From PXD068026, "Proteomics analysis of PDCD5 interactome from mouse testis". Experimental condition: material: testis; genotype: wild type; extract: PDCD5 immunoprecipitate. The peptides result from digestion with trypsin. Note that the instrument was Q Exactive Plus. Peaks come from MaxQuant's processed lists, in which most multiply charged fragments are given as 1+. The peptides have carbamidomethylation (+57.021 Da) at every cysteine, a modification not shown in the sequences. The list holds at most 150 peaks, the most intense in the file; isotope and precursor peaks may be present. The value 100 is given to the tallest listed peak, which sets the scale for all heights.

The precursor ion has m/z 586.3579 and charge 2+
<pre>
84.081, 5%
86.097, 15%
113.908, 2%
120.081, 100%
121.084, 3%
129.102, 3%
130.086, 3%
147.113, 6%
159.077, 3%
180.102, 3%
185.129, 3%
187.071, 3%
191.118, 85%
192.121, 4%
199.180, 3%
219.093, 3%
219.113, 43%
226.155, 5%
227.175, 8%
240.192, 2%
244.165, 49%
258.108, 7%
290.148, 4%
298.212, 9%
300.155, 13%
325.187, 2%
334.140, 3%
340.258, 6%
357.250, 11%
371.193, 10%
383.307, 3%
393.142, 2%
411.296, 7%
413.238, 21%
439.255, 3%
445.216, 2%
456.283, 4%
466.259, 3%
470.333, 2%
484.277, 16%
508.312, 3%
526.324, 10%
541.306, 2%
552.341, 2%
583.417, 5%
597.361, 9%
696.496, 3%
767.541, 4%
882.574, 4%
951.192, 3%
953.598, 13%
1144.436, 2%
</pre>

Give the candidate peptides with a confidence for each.
1. AFADALLIIPK [almost certain]

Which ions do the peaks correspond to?
ion	m/z
imm(K-NH3)	84.081
imm(L/I)	86.097
imm(F)	120.081
imm(F) isotope	121.084
y1-H2O	129.102
y1-NH3	130.086
y1	147.113
AD-CO internal	159.077
AL internal	185.129
AD internal	187.071
a2	191.118
a2 isotope	192.121
LL-CO internal	199.180
b2	219.113
y2-H2O	226.155
LL internal	227.175
y2	244.165
ADA internal	258.108
b3	290.148
ALL internal	298.212
DAL internal	300.155
FAD internal	334.140
LLI internal	340.258
y3	357.250
ADAL internal	371.193
ALLI internal	411.296
DALL internal	413.238
y4	470.333
y5	583.417
y6	696.496
y7	767.541
y8	882.574
y9	953.598